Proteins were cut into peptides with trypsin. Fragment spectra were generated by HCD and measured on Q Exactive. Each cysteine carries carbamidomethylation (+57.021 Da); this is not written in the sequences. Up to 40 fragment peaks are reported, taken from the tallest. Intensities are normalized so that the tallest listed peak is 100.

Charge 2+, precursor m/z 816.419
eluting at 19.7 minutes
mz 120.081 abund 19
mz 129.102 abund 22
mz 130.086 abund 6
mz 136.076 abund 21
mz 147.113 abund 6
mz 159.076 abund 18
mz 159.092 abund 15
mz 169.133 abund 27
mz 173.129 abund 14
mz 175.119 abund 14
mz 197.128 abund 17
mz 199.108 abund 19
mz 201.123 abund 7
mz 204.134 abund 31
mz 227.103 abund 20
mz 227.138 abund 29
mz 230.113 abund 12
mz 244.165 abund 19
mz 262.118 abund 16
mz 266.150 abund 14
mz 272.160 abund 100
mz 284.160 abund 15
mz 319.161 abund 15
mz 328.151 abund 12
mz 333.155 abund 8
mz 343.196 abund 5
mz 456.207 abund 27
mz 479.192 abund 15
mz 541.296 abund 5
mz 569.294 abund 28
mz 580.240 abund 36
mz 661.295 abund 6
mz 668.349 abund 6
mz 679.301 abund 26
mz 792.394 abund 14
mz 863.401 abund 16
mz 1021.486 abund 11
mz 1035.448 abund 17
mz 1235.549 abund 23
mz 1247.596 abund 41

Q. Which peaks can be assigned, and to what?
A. 272.160 [b3]; 1247.596 [y11]; 580.240 [y5]; 204.134 [y2]; 569.294 [int PETQI]; 456.207 [int PETQ]; 129.102 [y1-H2O]; 227.103 [int PE]; 244.165 [a3]; 199.108 [int PE-CO]; 159.076 [b2]; 479.192 [y4]; 319.161 [y3]; 792.394 [y7]; 173.129 [int VT-CO]; 230.113 [int TQ]; 328.151 [int PET]; 201.123 [int VT]; 147.113 [y1]; 130.086 [y1-NH3]; 661.295 [y6-H2O]; 343.196 [int TQI]

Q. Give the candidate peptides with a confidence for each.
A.
* TGIIPETQIVTCN(+0.98)GK (99%)

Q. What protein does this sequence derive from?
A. Ubiquitin D (UBD, O15205), residues 123 to 137.

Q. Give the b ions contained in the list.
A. b2 and b3.

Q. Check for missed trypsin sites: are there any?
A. There are none.

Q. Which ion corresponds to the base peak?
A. m/z 272.160 is b3: the first 3 residues (TGI), charge 1+.